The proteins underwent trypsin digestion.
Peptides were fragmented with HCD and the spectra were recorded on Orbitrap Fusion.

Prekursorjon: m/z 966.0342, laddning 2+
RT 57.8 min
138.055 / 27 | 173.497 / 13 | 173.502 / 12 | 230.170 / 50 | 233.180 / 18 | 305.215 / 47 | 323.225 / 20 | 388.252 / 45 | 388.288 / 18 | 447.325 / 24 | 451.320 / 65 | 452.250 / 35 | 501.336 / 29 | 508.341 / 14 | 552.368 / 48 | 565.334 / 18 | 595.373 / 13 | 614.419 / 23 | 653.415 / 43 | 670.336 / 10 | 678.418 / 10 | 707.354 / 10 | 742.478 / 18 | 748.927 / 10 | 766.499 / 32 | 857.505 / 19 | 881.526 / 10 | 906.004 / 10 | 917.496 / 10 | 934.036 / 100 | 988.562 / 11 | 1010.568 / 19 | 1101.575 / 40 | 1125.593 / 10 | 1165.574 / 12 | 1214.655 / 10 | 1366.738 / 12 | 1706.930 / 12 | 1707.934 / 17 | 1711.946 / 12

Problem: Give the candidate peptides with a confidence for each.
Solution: [+304.2071]-M[+15.9949]ILQDEDITTK[+304.2071]
Assignment confidence: 99%

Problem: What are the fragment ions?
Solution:
305.22	tag ion
451.32	y1
452.25	b1
501.34	b2-CH4SO
552.37	y2
565.33	b2
614.42	b3-CH4SO
653.42	y3
678.42	b3
742.48	b4-CH4SO
766.50	y4
857.51	b5-CH4SO
881.53	y5
934.04	prec-CH4SO 2+
1010.57	y6
1101.58	b7-CH4SO
1125.59	y7
1165.57	b7
1214.66	b8-CH4SO
1366.74	y9